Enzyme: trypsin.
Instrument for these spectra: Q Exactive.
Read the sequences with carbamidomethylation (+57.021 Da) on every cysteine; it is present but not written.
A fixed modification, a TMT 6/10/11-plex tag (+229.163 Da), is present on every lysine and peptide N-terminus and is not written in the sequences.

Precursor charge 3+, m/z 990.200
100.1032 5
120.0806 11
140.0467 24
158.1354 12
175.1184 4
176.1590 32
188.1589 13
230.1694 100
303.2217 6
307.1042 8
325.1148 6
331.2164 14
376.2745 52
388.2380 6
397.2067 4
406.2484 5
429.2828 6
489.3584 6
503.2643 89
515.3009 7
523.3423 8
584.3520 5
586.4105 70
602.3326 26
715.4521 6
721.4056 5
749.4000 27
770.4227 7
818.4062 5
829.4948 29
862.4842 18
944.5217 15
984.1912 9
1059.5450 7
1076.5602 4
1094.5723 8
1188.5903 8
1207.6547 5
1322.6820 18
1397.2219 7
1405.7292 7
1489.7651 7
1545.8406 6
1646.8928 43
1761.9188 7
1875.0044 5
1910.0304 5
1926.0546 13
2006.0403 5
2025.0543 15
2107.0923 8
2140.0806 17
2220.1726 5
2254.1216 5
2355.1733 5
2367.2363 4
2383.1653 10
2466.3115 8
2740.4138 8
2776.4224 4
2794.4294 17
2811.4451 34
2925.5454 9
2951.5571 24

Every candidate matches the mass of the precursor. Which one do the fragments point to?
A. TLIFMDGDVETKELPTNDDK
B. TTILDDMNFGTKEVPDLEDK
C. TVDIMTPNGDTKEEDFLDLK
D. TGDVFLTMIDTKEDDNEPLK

TGDVFLTMIDTKEDDNEPLK, choice D. The number of matched b and y ions is 2 for A, 2 for B, 3 for C and 31 for D.

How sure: very strong
Annotated peaks: tag ion = 230.17, b_3 = 503.26, y_3 = 586.41, y_1 = 376.27, y_10 = 1646.89, y_5 = 829.49, b_5 = 749.40, b_4 = 602.33, b_6 = 862.48, b_10 = 1322.68, b_15 = 2140.08, y_6 = 944.52, b_14 = 2025.05, b_1 = 331.22, imm. F = 120.08, b_17 = 2383.17, precursor-H2O^3 = 984.19, y_14 = 2107.09, b_8 = 1094.57, y_17 = 2466.31, y_8 = 1188.59, y_7 = 1059.55, y_11 = 1761.92, b_11-H2O = 1405.73, y_2 = 489.36, y_4 = 715.45, a_1 = 303.22, b_2 = 388.24, y_9 = 1545.84, a_5 = 721.41, b_9 = 1207.65, b_13 = 1910.03, y_15 = 2220.17, y_12 = 1875.00, y_5-H2O^2 = 406.25, y_13 = 2006.04, a_17 = 2355.17, b_16 = 2254.12, b_8-H2O = 1076.56, y_16 = 2367.24